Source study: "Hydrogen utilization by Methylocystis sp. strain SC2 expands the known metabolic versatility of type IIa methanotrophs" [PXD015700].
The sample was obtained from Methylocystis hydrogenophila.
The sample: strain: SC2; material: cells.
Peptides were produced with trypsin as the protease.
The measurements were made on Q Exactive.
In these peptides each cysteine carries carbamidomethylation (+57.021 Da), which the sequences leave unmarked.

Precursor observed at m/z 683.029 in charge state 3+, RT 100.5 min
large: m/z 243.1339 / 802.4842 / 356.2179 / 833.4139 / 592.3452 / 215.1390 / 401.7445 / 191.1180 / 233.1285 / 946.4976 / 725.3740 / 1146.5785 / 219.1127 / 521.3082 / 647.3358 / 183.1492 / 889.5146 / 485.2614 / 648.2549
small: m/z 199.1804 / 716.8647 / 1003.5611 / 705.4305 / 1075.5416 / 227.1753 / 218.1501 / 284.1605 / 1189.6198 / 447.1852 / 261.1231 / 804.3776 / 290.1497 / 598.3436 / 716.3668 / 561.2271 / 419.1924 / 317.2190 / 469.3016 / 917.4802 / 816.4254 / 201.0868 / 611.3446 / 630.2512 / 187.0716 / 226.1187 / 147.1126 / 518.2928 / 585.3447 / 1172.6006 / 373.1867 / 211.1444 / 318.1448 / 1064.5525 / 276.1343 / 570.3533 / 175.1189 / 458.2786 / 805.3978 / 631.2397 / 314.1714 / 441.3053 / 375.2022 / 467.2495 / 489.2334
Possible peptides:
  IELLEPYGENSPIAGFVAK (prob. 99%)
Modifications: none
Elemental formula: C95H147N21O29
Monoisotopic mass: 2046.0674 Da
Cleavages seen: 14 of 18
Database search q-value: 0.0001
Order taken from the database: I1-E2, P6-Y7, G8-E9, G15-F16
Interpreted peaks: 147.1126 y1; 218.1501 y2; 317.2190 y3; 521.3082 y5; 592.3452 y6; 705.4305 y7; 802.4842 y8; 401.7445 y8^2; 889.5146 y9; 1003.5611 y10; 1189.6198 y12; 725.3740 y14^2; 243.1339 b2; 356.2179 b3; 469.3016 b4; 598.3436 b5; 1172.6006 y12-NH3; 716.3668 y14-H2O^2; 716.8647 y14-NH3^2; 215.1390 a2; 441.3053 a4; 570.3533 a5; 183.1492 int(PI-CO); 187.0716 int(GE); 199.1804 int(LL-CO); 211.1444 int(PI); 227.1753 int(LL); 233.1285 int(PY-CO); 261.1231 int(PY); 276.1343 int(AGF); 318.1448 int(PYG); 375.2022 int(AGFV); 447.1852 int(EPYG); 485.2614 int(ELLE); 561.2271 int(PYGEN)